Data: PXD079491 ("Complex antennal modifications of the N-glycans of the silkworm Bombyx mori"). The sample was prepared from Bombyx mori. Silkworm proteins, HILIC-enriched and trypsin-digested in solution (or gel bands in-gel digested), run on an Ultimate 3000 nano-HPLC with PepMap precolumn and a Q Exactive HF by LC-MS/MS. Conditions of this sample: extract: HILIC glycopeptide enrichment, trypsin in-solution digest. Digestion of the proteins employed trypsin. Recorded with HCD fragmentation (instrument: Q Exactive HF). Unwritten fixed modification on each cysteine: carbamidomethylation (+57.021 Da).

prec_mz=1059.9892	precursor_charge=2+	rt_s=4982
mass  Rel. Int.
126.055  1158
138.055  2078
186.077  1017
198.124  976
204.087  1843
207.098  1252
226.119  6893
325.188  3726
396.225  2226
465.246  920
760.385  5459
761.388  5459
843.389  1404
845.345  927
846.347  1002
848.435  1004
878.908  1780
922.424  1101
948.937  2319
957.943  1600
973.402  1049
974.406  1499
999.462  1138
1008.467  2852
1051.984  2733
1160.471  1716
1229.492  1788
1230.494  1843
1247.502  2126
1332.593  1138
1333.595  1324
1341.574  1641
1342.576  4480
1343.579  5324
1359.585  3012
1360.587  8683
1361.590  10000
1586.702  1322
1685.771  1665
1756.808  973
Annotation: 207.10 [y2], 325.19 [int PQV], 396.23 [int PQVA], 760.39 [y8], 843.39 [y17-NH3++], 845.35 [b8], 846.35 [b8 iso1], 957.94 [y19-H2O++], 973.40 [b9], 1341.57 [b13-H2O], 1359.59 [b13], 1685.77 [y17-NH3]
ID: ADETGYHAQGESIPQVASATS (60%)
Precursor neutral mass: 2117.964 Da